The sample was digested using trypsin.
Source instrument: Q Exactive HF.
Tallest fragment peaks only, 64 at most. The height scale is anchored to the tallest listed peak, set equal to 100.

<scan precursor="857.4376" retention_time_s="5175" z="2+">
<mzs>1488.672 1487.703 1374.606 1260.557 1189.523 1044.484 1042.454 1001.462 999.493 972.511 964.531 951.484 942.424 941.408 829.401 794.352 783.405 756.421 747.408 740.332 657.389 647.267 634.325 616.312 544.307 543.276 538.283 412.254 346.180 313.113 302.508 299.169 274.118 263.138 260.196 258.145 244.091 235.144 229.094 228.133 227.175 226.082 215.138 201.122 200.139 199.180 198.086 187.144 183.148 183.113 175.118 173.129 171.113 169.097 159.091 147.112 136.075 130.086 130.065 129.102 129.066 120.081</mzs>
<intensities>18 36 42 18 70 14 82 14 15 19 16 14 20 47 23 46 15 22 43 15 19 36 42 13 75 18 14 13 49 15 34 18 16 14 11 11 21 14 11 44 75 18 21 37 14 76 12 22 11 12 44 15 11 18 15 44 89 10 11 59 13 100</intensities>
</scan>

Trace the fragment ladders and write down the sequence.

The precursor at m/z 857.4376 with charge 2+ has a neutral mass of 1712.861 Da.

y series, reading in from the C-terminus, initial value water plus a proton (19.018):
y1 175.118: +156.100 = R
y3 346.180: +171.062 = maybe G + N; order not shown
y(n) 647.267: +301.087 = maybe D + W; order not shown
y(n) 794.352: +147.085 = F
y(n) 941.408: +147.056 = F
y(n) 1042.454: +101.046 = T
y(n) 1189.523: +147.069 = F
y(n) 1260.557: +71.034 = A
y(n) 1374.606: +114.049 = N
y(n) 1487.703: +113.097 = L/I
The last y ion falls 226.16 short of MH+, which corresponds to a gap consistent with L/I + L/I

Reading, N- to C-terminus: <gap 226.16>LNAFTFF<gap 301.087><gap 171.062>R (unresolved stretches are given as masses). L = Leu or Ile.

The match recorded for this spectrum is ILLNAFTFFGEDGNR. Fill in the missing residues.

226.16: IL, 226.168 by calculation
301.087: GED, 301.091 by calculation
171.062: GN, 171.064 by calculation
Calculated mass 1712.852 Da; observed 1712.861 Da.

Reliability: very high
Matched peaks:
175.118 → y1 +R
346.180 → y3 +GN
647.267 → y6 +GED
794.352 → y7 +F
941.408 → y8 +F
1042.454 → y9 +T
1189.523 → y10 +F
1260.557 → y11 +A
1374.606 → y12 +N
1487.703 → y13 +L
227.175 → b2 +IL
756.421 → b7-NH3
199.180 → a2
200.139 → internal LN-CO
228.133 → internal LN
299.169 → internal LNA
412.254 → internal LLNA
120.081 → Imm-F